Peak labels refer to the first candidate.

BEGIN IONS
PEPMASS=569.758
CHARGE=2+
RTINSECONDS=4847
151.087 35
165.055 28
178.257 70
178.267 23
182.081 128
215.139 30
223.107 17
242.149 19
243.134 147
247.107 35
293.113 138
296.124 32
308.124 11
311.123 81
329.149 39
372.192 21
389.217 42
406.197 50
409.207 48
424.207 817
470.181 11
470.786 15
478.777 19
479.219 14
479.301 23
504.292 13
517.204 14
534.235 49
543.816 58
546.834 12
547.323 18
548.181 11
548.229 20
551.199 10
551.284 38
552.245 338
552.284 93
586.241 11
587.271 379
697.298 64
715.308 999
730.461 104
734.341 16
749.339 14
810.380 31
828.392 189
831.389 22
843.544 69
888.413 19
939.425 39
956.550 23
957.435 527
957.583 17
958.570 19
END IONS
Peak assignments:
182.081,y1 +Y
311.123,y2 +E
424.207,y3 +L
587.271,y4 +Y
734.341,y5 +F
831.389,y6 +P
888.413,y7 +G
308.124,b3 +SYG
552.245,b5 +PF
715.308,b6 +Y
828.392,b7 +L
957.435,b8 +E
293.113,y2-H2O
406.197,y3-H2O
534.235,b5-H2O
697.298,b6-H2O
810.380,b7-H2O
939.425,b8-H2O
223.107,a2
215.139,int LE-CO
243.134,int LE
Call: SYGPFYLEY
Match confidence: confident, 99%
Molecular formula: C57H71N9O16 | Explained intensity: 80% | Bond coverage: 7 of 8 | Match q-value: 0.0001 | Protein's organism: Homo sapiens
Probably mixed in: SFIRLLLNY, 2+, precursor 569.83. Ions: y2 296.124, y3 409.207, b4 504.292, b6 730.461, b7 843.544, b8 957.583

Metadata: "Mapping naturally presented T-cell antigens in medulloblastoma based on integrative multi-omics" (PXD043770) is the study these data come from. The biological source of the sample is Homo sapiens. Sample conditions: material: brain tumor tissue; clinical group: medulloblastoma; extract: HLA class I immunoprecipitation (W6/32). Protease: none. Precursors were fragmented using CID; instrument: Orbitrap Fusion Lumos.